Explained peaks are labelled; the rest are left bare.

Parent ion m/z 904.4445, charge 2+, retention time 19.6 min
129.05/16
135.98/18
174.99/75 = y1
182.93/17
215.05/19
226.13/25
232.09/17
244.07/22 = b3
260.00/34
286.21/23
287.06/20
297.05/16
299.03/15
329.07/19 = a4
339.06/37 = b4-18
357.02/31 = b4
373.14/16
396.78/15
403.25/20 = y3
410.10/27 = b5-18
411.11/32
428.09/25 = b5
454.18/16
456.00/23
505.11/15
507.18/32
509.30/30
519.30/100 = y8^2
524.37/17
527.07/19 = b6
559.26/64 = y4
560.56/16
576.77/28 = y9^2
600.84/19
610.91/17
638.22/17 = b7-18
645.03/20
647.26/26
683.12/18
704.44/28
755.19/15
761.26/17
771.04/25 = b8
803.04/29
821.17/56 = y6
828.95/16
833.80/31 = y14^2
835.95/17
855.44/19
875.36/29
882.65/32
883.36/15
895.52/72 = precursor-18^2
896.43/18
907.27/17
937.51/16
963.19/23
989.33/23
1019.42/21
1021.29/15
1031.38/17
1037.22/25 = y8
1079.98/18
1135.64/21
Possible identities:
- AATIAVEDTDFDRVER	99%
Chemical formula: C76H122N22O29; Monoisotopic mass: 1806.8748 Da; Matched intensity: 42%; Cleavages seen: 11 of 15; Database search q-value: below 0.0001; Source protein: CIN85 and CD2AP related, isoform J (cindr, A0A0B4KI34); Position in protein: 631-646; Species: Drosophila melanogaster; Observed mass: 1806.874 Da

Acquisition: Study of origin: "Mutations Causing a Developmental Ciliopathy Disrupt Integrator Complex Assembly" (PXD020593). The study's record names Drosophila melanogaster and Homo sapiens. Recorded for this sample: strain: S2. The peptides result from digestion with trypsin. What were the spectra measured on? Orbitrap Fusion. Fragment tolerance: 0.5 m/z.